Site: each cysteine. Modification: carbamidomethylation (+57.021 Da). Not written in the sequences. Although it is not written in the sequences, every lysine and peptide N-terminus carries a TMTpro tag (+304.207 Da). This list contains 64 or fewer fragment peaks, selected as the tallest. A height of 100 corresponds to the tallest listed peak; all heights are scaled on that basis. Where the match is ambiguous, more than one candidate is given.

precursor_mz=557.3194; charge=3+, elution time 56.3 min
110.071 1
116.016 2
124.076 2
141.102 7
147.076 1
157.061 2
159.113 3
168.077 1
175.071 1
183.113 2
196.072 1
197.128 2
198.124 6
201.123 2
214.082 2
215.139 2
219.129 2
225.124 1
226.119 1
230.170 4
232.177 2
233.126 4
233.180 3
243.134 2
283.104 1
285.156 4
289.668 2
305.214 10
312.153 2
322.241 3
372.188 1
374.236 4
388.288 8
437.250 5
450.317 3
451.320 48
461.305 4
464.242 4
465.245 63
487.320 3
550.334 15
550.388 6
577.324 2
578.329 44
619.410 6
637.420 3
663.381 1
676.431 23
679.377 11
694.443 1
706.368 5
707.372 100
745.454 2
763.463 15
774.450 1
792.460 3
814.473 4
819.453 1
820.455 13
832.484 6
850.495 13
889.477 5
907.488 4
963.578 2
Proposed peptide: CIELSS[-18.0106]GSVK - 55%; alternatively CIELSSGS[-18.0106]VK - 35%
From protein: Sodium/potassium-transporting ATPase subunit alpha-3 (Atp1a3, P06687) | Species: Rattus norvegicus | Observed mass: 1668.936 Da
Identified fragments, assuming the first: 707.372 b3, 465.245 b1, 451.320 y1, 578.329 b2, 676.431 y4-18, 763.463 y5, 550.334 a2, 820.455 b4, 850.495 y6, 679.377 a3, 305.214 whole tag, 619.410 y3-18, 832.484 y6-18, 550.388 y2, 437.250 a1, 889.477 b5-18, 907.488 b5, 792.460 a4, 637.420 y3, 243.134 int(IE), 745.454 y5-18, 963.578 y7, 214.082 int(SS[-18.0106]G), 215.139 int(IE-28), 201.123 int(LS), 157.061 int(SS[-18.0106]), 183.113 int(LS-18), 225.124 int(IE-18), 694.443 y4, 196.072 int(SS[-18.0106]G-18)

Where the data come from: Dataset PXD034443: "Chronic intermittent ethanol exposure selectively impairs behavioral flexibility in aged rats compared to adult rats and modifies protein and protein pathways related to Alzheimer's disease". In terms of species, the sample is from Rattus norvegicus. Experimental condition: material: hippocampus; time: aged (70 weeks old at start); tmt mix: ethanol gavage and water gavage rats; fraction: 6. Peptides were generated by digestion with trypsin. Instrument for these spectra: Q Exactive HF.